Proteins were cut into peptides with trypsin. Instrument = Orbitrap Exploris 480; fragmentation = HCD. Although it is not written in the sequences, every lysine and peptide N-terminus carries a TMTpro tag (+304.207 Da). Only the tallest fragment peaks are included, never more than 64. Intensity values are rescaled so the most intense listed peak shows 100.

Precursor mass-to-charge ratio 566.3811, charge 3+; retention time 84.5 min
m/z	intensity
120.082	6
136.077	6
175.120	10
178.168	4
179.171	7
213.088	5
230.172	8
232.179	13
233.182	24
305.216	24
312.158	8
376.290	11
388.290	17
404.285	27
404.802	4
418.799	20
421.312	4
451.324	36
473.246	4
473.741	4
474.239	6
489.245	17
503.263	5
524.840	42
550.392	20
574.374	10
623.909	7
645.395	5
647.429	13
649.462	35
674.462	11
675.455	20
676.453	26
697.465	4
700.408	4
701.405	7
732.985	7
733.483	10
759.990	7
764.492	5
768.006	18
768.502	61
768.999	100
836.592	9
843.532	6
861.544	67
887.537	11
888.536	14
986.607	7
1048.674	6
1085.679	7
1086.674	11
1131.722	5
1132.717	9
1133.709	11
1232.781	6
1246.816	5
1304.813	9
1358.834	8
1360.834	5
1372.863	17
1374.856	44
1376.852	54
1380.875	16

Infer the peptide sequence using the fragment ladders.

The neutral mass of the precursor (m/z 566.3811, 3+) is 1696.121 Da.

From a start of water plus a proton (19.018), the y ions read from the C-terminal end:
y1 451.324: +432.306 = K(+304.21)
y2 550.392: +99.068 = V
y3 649.462: +99.070 = V
y4 764.492: +115.030 = D
y5 861.544: +97.052 = P
How far from the last y ion to MH+? 835.58 = tentatively K(+304.21) + V, after taking off the terminal +304.21, order unknown

b series (read from the N-terminus; start 1.007, a proton):
b1 404.285: +403.278 = V with the terminal +304.21
b2 836.592: +432.307 = K(+304.21)
b4 1048.674: +212.082 = tentatively D + P, order unknown
b6 1246.816: +198.142 = a mass that would fit V + V
Going from the last b ion to the whole peptide (MH+ minus water): 432.30 = K(+304.21)

This spectrum was matched to VKPDVVK, which has a computed mass of 1696.107 Da.

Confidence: 0.99
Explained peaks: y(5)+ 861.54 | b(4)++ 524.84 | y(1)+ 451.32 | y(3)+ 649.46 | b(1)+ 404.29 | cleaved tag 305.22 | y(2)+ 550.39 | b(2)++ 418.80 | y(6)++ 647.43 | a(1)+ 376.29 | b(5)++ 574.37 | b(2)+ 836.59 | internal PDV 312.16 | b(6)++ 623.91 | y(5)-H2O+ 843.53 | b(4)+ 1048.67 | y(4)+ 764.49 | internal KPD 645.40 | b(6)+ 1246.82